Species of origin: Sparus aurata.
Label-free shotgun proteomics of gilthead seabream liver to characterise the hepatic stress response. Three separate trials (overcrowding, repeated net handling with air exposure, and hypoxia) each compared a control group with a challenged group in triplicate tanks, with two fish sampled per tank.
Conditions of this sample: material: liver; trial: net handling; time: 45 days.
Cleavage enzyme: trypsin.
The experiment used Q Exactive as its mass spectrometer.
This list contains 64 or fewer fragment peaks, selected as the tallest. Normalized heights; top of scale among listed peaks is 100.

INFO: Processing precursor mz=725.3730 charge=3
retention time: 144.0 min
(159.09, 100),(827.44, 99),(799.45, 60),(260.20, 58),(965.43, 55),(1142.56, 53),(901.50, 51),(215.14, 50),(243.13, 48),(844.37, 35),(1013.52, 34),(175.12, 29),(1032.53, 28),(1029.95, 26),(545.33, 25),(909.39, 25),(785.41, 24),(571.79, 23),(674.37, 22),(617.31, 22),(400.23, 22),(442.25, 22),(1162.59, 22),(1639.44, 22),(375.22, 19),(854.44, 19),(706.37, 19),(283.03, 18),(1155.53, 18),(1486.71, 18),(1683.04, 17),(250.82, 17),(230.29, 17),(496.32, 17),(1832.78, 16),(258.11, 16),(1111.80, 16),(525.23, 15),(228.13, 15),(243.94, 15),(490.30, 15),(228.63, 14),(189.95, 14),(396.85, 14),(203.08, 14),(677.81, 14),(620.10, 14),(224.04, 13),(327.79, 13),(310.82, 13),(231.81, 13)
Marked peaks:
m/z 260.20: y2
m/z 375.22: y3
m/z 545.33: y5
m/z 674.37: y6
m/z 901.50: y8
m/z 1032.53: y9
m/z 617.31: b5
m/z 827.44: b7
m/z 1013.52: b8
m/z 1142.56: b9
m/z 571.79: b9++
m/z 785.41: y7-NH3
m/z 442.25: y8-H2O++
m/z 799.45: a7
m/z 228.13: internal-VQ
m/z 258.11: internal-QE
m/z 159.09: imm W
First choice: LREMSPLWEMVQEGIDLK (confident)
Modified residues: none
Chemical formula: C96H156N24O29S2
Calculated mass: 2173.0911 Da
Precursor mass error: +2.8 ppm
Matched intensity: 49%
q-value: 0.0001
Organism: Sparus aurata
Precursor neutral mass: 2173.097 Da